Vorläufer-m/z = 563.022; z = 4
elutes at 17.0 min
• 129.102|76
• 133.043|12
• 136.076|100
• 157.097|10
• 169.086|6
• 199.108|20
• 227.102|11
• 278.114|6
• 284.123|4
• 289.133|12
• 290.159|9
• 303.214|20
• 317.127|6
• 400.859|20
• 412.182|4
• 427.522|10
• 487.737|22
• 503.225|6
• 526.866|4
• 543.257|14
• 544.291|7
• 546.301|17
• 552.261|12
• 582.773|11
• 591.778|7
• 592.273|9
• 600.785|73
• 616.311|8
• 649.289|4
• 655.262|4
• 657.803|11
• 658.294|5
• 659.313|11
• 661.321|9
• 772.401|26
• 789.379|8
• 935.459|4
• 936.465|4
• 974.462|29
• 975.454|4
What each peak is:
303.214,y2 +RK
546.301,y4 +QD
661.321,y5 +D
789.379,y6 +Q
974.462,y8 +GQ
487.737,y8 2+
552.261,y9 2+ +E
600.785,y10 2+ +P
400.859,y10 3+
657.803,y11 2+ +N
157.097,b2 +GV
317.127,b3 +C(cam)
544.291,b5 +KV
659.313,b6 +D
772.401,b7 +L
935.459,b8 +Y
543.257,y9-H2O 2+
591.778,y10-H2O 2+
592.273,y10-NH3 2+
649.289,y11-NH3 2+
658.294,b12-NH3 2+
129.102,a2
289.133,a3
199.108,PE-CO internal
227.102,PE internal
278.114,YN internal
284.123,PEG internal
412.182,PEGQ internal
503.225,C(cam)KVD internal
133.043,Imm-C(cam)
136.076,Imm-Y
936.465,b8 isotope
Plausible peptides:
1. GVC(cam)KVDLYNPEGQQDQDRK, 0.99
PTMs: carbamidomethylation on C3
Elemental formula: C93H149N29O34S
Calculated monoisotopic mass: 2248.0542 Da
From protein: A-kinase anchor protein 4 (AKAP4, Q5JQC9)
Position in protein: 22-40
Organism: Homo sapiens

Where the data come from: The material is from Homo sapiens. Conditions of this sample: material: ejaculated spermatozoa. The peptides come from proteins digested with trypsin. Which fragmentation method? HCD.